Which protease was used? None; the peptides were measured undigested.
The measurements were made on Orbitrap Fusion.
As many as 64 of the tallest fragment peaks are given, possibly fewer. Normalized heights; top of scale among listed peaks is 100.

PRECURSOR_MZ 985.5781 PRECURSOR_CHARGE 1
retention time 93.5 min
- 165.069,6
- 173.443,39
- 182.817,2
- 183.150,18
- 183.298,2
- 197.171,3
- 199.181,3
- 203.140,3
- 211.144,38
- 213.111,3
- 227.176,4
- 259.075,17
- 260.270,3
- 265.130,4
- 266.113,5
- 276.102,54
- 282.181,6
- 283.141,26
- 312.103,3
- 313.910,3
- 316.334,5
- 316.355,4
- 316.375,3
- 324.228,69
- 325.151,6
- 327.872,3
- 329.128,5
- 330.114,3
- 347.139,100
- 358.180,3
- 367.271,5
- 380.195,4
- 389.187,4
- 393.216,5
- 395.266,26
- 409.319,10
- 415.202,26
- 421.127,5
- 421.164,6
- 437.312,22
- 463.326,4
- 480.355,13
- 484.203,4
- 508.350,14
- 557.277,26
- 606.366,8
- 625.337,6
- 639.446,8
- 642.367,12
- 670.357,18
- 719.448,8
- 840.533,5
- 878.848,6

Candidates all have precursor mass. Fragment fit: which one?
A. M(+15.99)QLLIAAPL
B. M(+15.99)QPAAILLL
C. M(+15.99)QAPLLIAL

Choice C, M(+15.99)QAPLLIAL. b and y ions matched in the spectrum: 2 for A, 1 for B and 6 for C.

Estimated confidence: 0.99
Assignments: 203.140 -> y2+; 639.446 -> y6+; 276.102 -> b2+; 347.139 -> b3+; 557.277 -> b5+; 670.357 -> b6+; 283.141 -> b3-CH4SO+; 380.195 -> b4-CH4SO+; 606.366 -> b6-CH4SO+; 719.448 -> b7-CH4SO+; 642.367 -> a6+; 282.181 -> int. APL; 324.228 -> int. PLL; 395.266 -> int. APLL; 437.312 -> int. PLLI; 508.350 -> int. PLLIA